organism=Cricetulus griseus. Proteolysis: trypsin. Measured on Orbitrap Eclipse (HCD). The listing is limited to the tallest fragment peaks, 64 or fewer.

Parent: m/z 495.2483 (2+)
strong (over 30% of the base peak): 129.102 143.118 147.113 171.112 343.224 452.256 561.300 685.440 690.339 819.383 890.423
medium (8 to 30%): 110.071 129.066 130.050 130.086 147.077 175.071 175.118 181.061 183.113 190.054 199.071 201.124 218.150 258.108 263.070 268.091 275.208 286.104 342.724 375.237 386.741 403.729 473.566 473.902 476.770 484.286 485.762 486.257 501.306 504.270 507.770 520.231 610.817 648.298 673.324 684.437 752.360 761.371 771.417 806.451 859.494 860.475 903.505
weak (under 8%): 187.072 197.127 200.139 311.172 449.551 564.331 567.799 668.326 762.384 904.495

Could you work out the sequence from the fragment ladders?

The neutral mass is 988.482 Da for the 2+ precursor at m/z 495.2483.

y series, C-terminal end first, starting from the mass of water plus a proton (19.018):
y1 175.118: +156.100 = R
y3 375.237: +200.119 = a gap (could be L/I + S, or T + V, in either order)
y4 504.270: +129.033 = E
y5 561.300: +57.030 = G
y6 690.339: +129.039 = E
y7 819.383: +129.044 = E
y8 890.423: +71.040 = A
Taking the last y ion from MH+ leaves 99.07 = V

Combined: VAEEGE[gap 200.119]R. These steps give only the mass of each gap.

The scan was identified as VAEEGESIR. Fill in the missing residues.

Gap 200.119 -> SI (200.116)
The whole peptide comes to 988.483 Da, against 988.482 measured.

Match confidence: near certain, 99%
Ion assignments: 175.118 (y1) | 375.237 (y3) | 504.270 (y4) | 561.300 (y5) | 690.339 (y6) | 819.383 (y7) | 890.423 (y8) | 171.112 (b2) | 673.324 (y6-NH3) | 143.118 (a2)